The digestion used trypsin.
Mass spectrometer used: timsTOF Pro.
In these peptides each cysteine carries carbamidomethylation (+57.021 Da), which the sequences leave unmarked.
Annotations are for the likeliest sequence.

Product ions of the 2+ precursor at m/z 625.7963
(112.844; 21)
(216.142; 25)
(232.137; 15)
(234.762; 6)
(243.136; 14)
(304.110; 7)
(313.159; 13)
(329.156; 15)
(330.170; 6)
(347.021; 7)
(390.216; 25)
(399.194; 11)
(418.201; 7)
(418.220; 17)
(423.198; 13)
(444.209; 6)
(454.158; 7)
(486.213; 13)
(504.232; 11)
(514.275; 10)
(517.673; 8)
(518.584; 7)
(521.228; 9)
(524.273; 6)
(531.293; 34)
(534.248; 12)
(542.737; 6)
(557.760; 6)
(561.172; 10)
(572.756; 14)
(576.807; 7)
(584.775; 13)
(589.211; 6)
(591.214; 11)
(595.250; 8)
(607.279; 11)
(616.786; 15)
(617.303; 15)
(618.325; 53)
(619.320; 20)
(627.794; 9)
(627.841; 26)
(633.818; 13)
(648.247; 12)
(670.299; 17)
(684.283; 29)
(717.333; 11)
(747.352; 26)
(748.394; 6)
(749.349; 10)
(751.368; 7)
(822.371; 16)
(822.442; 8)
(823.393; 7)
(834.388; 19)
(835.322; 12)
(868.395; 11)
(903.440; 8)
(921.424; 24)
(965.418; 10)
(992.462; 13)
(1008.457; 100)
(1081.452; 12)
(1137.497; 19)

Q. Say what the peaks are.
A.
232.137 y2
418.201 y4
531.293 y5
618.325 y6
747.352 y7
834.388 y8
921.424 y9
1008.457 y10
1137.497 y11
243.136 b2
330.170 b3
504.232 b5
329.156 y3-H2O
399.194 b4-H2O
486.213 b5-H2O
616.786 parent-H2O²⁺

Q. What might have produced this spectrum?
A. IESSSESLAN[Deamidated]GR
Match probability: 95%
Next best: none in contention

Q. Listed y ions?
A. y2, y4, y5, y6, y7, y8, y9, y10 and y11.

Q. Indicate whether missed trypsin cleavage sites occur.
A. Missed sites: 0.

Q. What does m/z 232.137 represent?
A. Peak m/z 232.137 -> y2: the last 2 residues (GR), charge 1+.

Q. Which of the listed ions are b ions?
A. b2, b3 and b5.